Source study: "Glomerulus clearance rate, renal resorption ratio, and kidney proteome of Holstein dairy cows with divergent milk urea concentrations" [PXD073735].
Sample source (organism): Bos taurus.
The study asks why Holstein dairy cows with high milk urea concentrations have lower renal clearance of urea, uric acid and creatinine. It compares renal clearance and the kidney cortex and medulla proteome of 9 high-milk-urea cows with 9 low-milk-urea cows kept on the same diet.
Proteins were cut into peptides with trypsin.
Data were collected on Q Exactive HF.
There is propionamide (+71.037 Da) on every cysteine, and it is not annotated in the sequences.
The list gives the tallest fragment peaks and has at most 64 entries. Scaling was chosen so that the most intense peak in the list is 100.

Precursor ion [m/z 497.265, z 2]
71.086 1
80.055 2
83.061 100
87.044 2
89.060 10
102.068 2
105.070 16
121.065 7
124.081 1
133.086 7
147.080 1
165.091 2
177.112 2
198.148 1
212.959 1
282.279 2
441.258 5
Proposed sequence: RNLGTYNR
Assignment confidence: 0.60
Other candidates: none
Neutral mass: 992.515 Da
Matched peaks: [(441.258, "b4")]